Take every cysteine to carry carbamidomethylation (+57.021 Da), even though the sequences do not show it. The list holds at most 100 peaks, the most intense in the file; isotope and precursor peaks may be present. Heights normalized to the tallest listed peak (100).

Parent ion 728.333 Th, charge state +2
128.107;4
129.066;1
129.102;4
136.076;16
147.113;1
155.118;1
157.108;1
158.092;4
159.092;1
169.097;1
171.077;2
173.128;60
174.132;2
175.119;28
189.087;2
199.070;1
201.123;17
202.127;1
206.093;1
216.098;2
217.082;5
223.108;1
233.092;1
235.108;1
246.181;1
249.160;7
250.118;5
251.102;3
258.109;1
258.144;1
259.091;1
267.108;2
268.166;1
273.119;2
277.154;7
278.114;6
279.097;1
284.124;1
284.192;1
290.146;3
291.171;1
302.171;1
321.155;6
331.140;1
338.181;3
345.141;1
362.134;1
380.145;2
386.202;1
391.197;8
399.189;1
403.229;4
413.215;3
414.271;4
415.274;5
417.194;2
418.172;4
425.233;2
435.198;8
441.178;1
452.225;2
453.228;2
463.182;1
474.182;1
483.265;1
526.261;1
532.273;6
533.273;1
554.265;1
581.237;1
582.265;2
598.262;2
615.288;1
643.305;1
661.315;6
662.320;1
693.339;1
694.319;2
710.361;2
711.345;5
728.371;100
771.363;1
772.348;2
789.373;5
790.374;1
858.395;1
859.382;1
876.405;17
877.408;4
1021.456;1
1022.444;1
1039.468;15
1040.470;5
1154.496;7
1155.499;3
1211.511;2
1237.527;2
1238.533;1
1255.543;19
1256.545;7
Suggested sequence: TVTDYSQEEIDR (confident)
PTMs: none; Chemical formula: C60H94N16O26; Bonds covered: 10 of 11; Taxon: Treponema denticola; Precursor neutral mass: 1454.651 Da
Assigned peaks:
* 136.076 = immonium Y
* 157.108 = y1-H2O+
* 158.092 = y1-NH3+
* 173.128 = a2+
* 174.132 = a2+ isotope
* 175.119 = y1+
* 189.087 = int TD-CO
* 199.070 = int TD-H2O
* 201.123 = b2+
* 202.127 = b2+ isotope
* 216.098 = int SQ
* 217.082 = int TD
* 223.108 = int YS-CO
* 233.092 = int YS-H2O
* 251.102 = int YS
* 258.109 = int QE
* 259.091 = int EE
* 273.119 = y2-NH3+
* 279.097 = int DY
* 290.146 = y2+
* 302.171 = b3+
* 345.141 = int SQE
* 362.134 = int TDY-H2O
* 380.145 = int TDY
* 386.202 = y3-NH3+
* 399.189 = b4-H2O+
* 403.229 = y3+
* 417.194 = b4+
* 474.182 = int SQEE
* 532.273 = y4+
* 533.273 = y4+ isotope
* 643.305 = y5-H2O+
* 661.315 = y5+
* 662.320 = y5+ isotope
* 771.363 = y6-H2O+
* 772.348 = y6-NH3+
* 789.373 = y6+
* 790.374 = y6+ isotope
* 858.395 = y7-H2O+
* 859.382 = y7-NH3+
* 876.405 = y7+
* 877.408 = y7+ isotope
* 1021.456 = y8-H2O+
* 1022.444 = y8-NH3+
* 1039.468 = y8+
* 1040.470 = y8+ isotope
* 1154.496 = y9+
* 1155.499 = y9+ isotope
* 1237.527 = y10-H2O+
* 1238.533 = y10-H2O+ isotope
* 1255.543 = y10+
* 1256.545 = y10+ isotope

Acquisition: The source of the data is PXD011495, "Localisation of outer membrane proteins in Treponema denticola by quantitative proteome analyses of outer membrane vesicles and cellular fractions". organism=Treponema denticola ATCC 35405. Enzyme used for proteolysis: trypsin. Instrument of acquisition: Q Exactive.